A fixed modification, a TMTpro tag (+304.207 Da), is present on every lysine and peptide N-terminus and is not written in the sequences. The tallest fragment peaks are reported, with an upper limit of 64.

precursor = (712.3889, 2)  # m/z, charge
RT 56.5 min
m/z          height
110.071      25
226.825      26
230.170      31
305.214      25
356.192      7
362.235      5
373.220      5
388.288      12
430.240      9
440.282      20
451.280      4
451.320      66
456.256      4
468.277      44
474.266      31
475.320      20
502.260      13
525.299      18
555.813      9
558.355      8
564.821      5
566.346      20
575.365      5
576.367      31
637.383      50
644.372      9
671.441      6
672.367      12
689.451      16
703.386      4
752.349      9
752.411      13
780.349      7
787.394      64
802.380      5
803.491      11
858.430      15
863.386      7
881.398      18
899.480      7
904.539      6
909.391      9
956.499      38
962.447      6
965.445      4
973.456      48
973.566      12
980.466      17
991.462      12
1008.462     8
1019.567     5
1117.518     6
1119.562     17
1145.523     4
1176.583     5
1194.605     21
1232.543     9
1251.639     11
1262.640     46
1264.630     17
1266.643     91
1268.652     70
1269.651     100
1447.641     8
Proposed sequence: YGFDADK
How sure: high
Modified residues: only the fixed ones
Intensity explained: 36%
Bonds covered: 6 of 6
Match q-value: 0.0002
Measured neutral mass: 1422.763 Da
Fragment ions: 305.21 = whole tag, 440.28 = a1, 451.32 = y1, 468.28 = b1, 525.30 = b2, 566.35 = y2, 637.38 = y3, 644.37 = a3, 672.37 = b3, 703.39 = precursor-H2O^2+, 752.41 = y4, 787.39 = b4, 858.43 = b5, 899.48 = y5, 956.50 = y6, 973.46 = b6

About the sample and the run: The digesting enzyme was trypsin. Run on Orbitrap Fusion Lumos.